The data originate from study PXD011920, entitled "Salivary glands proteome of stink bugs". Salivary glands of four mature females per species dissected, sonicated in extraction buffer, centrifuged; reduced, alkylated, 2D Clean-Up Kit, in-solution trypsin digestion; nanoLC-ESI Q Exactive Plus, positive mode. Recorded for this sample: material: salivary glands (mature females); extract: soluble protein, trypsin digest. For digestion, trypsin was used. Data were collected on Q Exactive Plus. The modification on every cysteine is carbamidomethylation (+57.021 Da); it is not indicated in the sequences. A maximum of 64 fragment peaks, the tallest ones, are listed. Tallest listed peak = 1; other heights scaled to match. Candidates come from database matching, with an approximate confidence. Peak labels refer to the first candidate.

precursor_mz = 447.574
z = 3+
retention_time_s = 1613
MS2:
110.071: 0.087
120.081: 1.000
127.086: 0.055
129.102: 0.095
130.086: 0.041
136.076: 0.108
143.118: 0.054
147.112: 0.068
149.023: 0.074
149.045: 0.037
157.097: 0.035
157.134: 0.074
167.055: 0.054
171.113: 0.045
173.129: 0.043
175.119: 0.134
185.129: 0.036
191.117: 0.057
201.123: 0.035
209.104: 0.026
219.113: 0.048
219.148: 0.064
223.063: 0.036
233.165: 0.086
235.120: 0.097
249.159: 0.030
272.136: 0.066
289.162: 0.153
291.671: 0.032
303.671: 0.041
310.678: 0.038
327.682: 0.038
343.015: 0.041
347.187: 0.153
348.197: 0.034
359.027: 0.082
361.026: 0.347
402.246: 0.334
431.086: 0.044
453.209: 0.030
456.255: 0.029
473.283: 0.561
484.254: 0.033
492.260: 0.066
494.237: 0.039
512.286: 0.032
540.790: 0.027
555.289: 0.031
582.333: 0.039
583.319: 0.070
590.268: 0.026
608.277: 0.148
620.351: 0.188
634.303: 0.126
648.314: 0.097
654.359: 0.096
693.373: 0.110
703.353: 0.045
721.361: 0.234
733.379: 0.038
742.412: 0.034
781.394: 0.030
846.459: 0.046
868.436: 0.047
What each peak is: 175.119 y1 +R; 289.162 y2 +N; 402.246 y3 +I; 473.283 y4 +A; 620.351 y5 +F; 310.678 y5++; 494.237 b5; 608.277 b7 +GG; 721.361 b8 +L; 868.436 b9 +F; 272.136 y2-NH3; 456.255 y4-NH3; 590.268 b7-H2O; 703.353 b8-H2O; 157.097 a2; 143.118 int(GL-CO); 157.134 int(AI-CO); 171.113 int(GL); 185.129 int(AI); 191.117 int(FA-CO); 209.104 int(HA); 219.113 int(FA); 110.071 H immonium; 120.081 F immonium
Sequences that fit:
- SPTHAGGLFAINR [0.99]
Modified residues: none; Molecular formula: C59H93N19O17; Monoisotopic mass: 1339.6997 Da; Intensity explained: 57%; Bonds covered: 7 of 12